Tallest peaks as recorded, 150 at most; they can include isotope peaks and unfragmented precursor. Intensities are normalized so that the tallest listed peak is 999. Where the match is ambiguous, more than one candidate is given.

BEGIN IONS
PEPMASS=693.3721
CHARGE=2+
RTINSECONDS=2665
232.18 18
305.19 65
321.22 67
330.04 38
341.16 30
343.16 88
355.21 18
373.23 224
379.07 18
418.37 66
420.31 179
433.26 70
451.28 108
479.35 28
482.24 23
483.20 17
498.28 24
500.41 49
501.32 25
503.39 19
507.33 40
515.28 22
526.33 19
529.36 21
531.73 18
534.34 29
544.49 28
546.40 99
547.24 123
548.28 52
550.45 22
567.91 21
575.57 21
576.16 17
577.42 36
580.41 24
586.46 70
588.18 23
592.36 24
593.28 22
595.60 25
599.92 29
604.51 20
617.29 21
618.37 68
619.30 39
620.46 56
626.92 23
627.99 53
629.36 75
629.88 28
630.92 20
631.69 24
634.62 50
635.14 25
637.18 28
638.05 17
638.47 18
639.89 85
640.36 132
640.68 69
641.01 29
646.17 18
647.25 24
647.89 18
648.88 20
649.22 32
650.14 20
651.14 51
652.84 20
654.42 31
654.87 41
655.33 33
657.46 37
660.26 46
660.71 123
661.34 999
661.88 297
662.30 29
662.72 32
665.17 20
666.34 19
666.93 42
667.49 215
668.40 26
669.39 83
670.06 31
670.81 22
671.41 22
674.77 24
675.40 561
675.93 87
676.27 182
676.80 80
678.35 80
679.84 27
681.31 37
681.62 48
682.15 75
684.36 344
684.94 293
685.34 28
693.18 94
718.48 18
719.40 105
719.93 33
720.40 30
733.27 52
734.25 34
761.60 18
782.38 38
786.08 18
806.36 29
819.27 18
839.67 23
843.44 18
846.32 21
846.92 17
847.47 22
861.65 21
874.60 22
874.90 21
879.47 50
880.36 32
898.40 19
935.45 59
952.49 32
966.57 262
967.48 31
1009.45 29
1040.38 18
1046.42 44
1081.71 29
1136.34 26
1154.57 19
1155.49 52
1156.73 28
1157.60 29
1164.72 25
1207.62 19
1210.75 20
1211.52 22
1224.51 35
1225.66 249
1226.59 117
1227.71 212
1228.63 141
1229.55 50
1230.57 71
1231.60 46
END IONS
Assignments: y1 (451.28), y2 (580.41), y3 (667.49), y4 (782.38), y5 (879.47), y6 (966.57), b1 (420.31), b2 (507.33), b4 (719.40), b5 (806.36), b6 (935.45), b3-18 (586.46), a2 (479.35), p-18(2+) (684.36), y3+i (668.40), y5+i (880.36), y6+i (967.48)
Best hit: [TMTpro]-DSPDSEK[TMTpro] - confident
Mods: a TMTpro tag on the N-terminus and a TMTpro tag on K7
Chemical formula: C46[13C]14H98N10[15N]4O22
Calculated mass: 1384.7331 Da
Share of listed intensity explained: 17%
Cleavages seen: 6 of 6
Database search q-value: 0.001
Protein's organism: Homo sapiens
Residues the ladder does not order: none

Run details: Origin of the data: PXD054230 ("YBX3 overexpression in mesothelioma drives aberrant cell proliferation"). The biological source of the sample is Homo sapiens. Experimental condition: material: cultured cells; extract: OOPS interface (RNA-bound proteins); mixed conditions: mesothelioma patient-derived cell lines 7T, 8T, 13T and healthy primary control cells. The protease here was trypsin. Instrument: Orbitrap Fusion Lumos (fragmentation by CID). Fragment masses are of low resolution, good to about 0.5 m/z.